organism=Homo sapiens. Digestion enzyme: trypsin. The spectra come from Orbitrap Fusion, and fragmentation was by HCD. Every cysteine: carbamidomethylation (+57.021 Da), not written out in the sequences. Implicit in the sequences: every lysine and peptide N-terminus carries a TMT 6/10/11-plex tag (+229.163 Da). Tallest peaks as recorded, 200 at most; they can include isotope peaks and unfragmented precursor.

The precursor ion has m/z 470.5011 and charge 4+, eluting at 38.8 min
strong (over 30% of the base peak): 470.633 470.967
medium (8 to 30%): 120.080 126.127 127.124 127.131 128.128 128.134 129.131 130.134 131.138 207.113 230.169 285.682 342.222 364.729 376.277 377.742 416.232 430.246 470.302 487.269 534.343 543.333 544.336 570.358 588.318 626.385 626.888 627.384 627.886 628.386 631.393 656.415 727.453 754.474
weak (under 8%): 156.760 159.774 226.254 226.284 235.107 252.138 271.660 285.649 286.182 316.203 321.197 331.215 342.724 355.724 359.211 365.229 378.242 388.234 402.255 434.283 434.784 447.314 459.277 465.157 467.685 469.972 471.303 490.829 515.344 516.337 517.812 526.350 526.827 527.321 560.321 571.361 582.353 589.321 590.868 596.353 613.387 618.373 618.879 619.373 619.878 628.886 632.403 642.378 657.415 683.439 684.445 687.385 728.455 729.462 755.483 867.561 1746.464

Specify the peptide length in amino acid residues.
The peptide is 14 residues long.

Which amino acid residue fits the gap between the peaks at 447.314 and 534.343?
Subtraction gives 87.029, which matches the residue mass of serine (S) (87.032).

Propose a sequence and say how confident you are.
#1 GEATVSFDDPPSAK | 99%

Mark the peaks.
| m/z | ion |
|---|---|
| 376.277 | y1 |
| 447.314 | y2 |
| 534.343 | y3 |
| 631.393 | y4 |
| 316.203 | y4 2+ |
| 364.729 | y5 2+ |
| 416.232 | b2 |
| 487.269 | b3 |
| 588.318 | b4 |
| 687.385 | b5 |
| 516.337 | y3-H2O |
| 613.387 | y4-H2O |
| 355.724 | y5-H2O 2+ |
| 388.234 | a2 |
| 459.277 | a3 |
| 560.321 | a4 |
| 465.157 | int. SFDD |
| 120.080 | F immonium |
| 230.169 | whole tag |
| 126.127 | reporter ion |
| 127.124 | reporter ion |
| 127.131 | reporter ion |
| 128.128 | reporter ion |
| 128.134 | reporter ion |
| 129.131 | reporter ion |
| 130.134 | reporter ion |
| 131.138 | reporter ion |
| 365.229 | y5 2+ isotope |
| 589.321 | b4 isotope |

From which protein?
RNA-binding protein FUS (FUS, P35637), residues 335 to 348; it is shared, with other genes numbering 1.

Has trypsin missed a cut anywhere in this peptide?
No.

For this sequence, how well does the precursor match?
The expected m/z is 470.5017, making the error -1.3 ppm.

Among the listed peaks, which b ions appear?
b2, b3, b4 and b5.